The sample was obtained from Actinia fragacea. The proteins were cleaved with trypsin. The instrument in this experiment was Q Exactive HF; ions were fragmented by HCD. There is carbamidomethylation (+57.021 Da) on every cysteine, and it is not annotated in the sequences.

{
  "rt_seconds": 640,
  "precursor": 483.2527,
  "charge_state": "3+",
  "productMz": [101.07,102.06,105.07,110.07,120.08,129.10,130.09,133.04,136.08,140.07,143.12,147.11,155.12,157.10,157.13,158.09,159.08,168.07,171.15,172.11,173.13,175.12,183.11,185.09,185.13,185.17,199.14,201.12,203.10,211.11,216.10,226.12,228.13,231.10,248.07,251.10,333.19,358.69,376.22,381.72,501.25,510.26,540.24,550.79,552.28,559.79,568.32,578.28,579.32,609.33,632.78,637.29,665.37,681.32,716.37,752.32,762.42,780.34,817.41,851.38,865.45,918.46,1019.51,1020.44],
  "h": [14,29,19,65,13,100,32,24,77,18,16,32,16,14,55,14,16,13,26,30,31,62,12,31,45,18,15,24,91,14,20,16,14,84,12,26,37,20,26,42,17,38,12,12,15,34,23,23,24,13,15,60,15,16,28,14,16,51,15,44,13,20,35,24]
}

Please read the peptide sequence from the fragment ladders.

With m/z 483.2527 and charge 3+, the precursor has a neutral mass of 1446.736 Da.

y ladder, starting at 19.018 for water plus a proton, read from the C-terminus:
y1 175.12: +156.10 = R
y? 579.32: +404.20 = residues left unassigned
y? 716.37: +137.05 = H
y? 817.41: +101.04 = T
y? 918.46: +101.05 = T
y? 1019.51: +101.05 = T
MH+ exceeds the last y ion by 428.23, corresponding to residues left unassigned

These singly charged ions give only part of the sequence: [428.23 Da]TTTH[404.20 Da]R.

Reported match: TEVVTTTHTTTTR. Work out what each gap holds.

428.23 = TEVV (calculated 428.227)
404.20 = TTTT (calculated 404.191)
Whole peptide: calculated 1446.731 Da, measured 1446.736.

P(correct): 0.99
Matched peaks: a2 at 203.10, b2 at 231.10, imm. H at 110.07, y1 at 175.12, y9++ at 510.26, y9 at 1019.51, y10++ at 559.79, imm. E at 102.06, y6 at 716.37, y5 at 579.32, y6++ at 358.69, y8 at 918.46, y9-H2O++ at 501.25, y7 at 817.41, y1-NH3 at 158.09, y11++ at 609.33, y10-H2O++ at 550.79